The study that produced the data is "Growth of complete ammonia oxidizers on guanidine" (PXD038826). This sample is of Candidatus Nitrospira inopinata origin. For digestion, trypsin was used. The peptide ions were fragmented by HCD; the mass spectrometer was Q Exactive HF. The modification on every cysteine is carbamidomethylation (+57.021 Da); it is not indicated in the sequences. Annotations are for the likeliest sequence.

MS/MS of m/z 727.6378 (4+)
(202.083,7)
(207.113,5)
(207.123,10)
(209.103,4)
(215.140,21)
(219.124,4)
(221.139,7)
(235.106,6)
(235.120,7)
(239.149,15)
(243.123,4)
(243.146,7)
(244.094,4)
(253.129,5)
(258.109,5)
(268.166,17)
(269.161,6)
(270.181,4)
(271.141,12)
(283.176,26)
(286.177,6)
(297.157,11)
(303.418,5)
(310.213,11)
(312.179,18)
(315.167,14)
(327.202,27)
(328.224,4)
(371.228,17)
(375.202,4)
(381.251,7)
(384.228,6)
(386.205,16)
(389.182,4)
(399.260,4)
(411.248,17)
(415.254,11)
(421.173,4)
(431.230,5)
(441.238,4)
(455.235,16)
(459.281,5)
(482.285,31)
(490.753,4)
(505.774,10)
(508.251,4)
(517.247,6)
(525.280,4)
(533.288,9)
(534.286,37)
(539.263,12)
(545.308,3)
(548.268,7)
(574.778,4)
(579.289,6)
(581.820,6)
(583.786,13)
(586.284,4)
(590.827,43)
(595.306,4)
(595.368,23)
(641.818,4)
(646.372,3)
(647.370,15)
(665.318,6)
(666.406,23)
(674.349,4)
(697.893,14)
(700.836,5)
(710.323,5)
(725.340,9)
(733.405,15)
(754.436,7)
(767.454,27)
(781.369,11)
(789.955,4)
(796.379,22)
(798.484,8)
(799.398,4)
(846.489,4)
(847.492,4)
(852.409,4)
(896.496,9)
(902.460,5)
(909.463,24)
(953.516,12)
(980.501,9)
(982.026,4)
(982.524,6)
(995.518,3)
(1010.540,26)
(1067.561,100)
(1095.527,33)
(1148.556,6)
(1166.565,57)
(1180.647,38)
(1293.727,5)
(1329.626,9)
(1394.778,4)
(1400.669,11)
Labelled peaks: y2 312.179 | y3 411.248 | y4 482.285 | y5 595.368 | y6 666.406 | y7 767.454 | y7++ 384.228 | y8 896.496 | y9 953.516 | y10 1010.540 | y10++ 505.774 | y11 1067.561 | y11++ 534.286 | y12 1180.647 | y12++ 590.827 | y13 1293.727 | y13++ 647.370 | y14 1394.778 | y14++ 697.893 | y15++ 754.436 | y16++ 789.955 | b2 202.083 | b3 315.167 | b4 386.205 | b5 517.247 | b7 725.340 | b8 796.379 | b9 909.463 | b9++ 455.235 | b10 980.501 | b10++ 490.753 | b11 1095.527 | b11++ 548.268 | b12 1166.565 | b12++ 583.786 | b13 1329.626 | b13++ 665.318 | b14 1400.669 | b14++ 700.836 | y11-H2O++ 525.280 | y12-H2O++ 581.820 | b3-H2O 297.157 | b11-H2O++ 539.263 | b12-H2O 1148.556 | b12-H2O++ 574.778 | int. AY-CO 207.113 | int. AH 209.103 | int. TL 215.140 | int. AY 235.106 | int. GGE 244.094 | int. ADA 258.109 | int. TLA-H2O 268.166 | int. TLA 286.177 | int. LTI-H2O 310.213 | int. LTI 328.224 | int. ALTI 399.260 | int. ADAY 421.173
Candidate: [Carbamyl]-GTLAMAHAIADAYALTIIGGGETALAVHR
Confidence in the match: 75%
Competing matches: anything else (prob. 25%)
Measured neutral mass: 2906.522 Da